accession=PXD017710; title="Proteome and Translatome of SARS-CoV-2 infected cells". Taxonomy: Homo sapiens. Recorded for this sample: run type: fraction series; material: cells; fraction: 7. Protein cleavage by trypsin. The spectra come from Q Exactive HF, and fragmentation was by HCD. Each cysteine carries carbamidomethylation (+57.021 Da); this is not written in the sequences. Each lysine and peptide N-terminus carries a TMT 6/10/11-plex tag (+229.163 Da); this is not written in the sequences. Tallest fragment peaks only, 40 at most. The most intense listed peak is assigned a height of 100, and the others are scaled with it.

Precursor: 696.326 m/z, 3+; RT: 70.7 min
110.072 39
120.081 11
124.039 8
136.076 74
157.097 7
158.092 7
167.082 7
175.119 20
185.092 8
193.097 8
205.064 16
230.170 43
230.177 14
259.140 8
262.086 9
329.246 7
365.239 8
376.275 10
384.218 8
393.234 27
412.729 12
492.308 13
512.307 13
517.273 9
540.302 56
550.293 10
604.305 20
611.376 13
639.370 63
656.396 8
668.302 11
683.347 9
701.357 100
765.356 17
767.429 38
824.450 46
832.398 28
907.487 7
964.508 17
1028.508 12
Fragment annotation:
y1 175.119
y6 668.302
y7 765.356
b1 393.234
b2 540.302
b3 639.370
b4 767.429
b5 824.450
b7 1028.508
y1-NH3 158.092
y2-NH3 259.140
y5-CH4SO 517.273
y6-CH4SO 604.305
y7-CH4SO 701.357
y8-CH4SO 832.398
b6-CH4SO 907.487
b7-CH4SO 964.508
a1 365.239
a2 512.307
a3 611.376
internal-PS-CO 157.097
internal-PS-H2O 167.082
internal-PS 185.092
internal-GM[Oxidation] 205.064
internal-GM[Oxidation]G 262.086
imm(F) 120.081
imm(Y) 136.076
intact tag 230.170
Suggested sequence: YFVQGM[Oxidation]GYMPSASM[Oxidation]TR (moderate, 80%) or YFVQGMGYM[Oxidation]PSASM[Oxidation]TR (very low, 15%)
Protein match: Protein NDRG1 (NDRG1, Q92597); Residues: 307-322; Observed mass: 2085.956 Da